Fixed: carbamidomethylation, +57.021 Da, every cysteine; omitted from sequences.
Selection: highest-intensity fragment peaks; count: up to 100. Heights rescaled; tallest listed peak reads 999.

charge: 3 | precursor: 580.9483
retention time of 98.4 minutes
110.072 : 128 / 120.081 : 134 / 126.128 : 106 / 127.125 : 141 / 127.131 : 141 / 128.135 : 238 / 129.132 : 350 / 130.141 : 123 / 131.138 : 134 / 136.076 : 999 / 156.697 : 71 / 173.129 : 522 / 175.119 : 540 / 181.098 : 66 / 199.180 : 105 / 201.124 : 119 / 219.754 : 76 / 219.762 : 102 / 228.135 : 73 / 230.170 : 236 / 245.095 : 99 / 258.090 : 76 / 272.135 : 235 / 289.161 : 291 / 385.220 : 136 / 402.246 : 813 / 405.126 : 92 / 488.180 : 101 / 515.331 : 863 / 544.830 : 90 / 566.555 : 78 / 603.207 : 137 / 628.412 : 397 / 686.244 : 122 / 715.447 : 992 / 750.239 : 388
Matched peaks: immonium Y 136.076; y6 715.447; y4 515.331; y3 402.246; y1 175.119; int. LS-CO 173.129; y5 628.412; b6 750.239; y2 289.161; y2-NH3 272.135; int. PCTED 603.207; y3-NH3 385.220; b6-CH4SO 686.244; int. LS 201.124; int. PCTE 488.180; b2 245.095; b3 405.126; int. PC 258.090; int. LN 228.135; b2-CH4SO 181.098
Call: M[+15.9949]PCTEDYLSLILNR
Chance of being right: 99%
PTMs: oxidation on M1; Molecular formula: C74H121N19O25S2; Calculated mass: 1739.8222 Da; Precursor error: +0.5 ppm; Share of listed intensity explained: 76%; Cleavages seen: 9 of 13; Protein: Albumin (ALB, P02769); Protein positions: 469-482; Organism: Bos taurus; Neutral mass: 1739.823 Da

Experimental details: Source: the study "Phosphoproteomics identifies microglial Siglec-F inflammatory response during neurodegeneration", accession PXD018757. The sample comes from Mus musculus. Experimental condition: method: TMT labelled, phosphopeptide enrichment, LC-MS/MS. Protease for the digest: trypsin. Fragmentation type: HCD.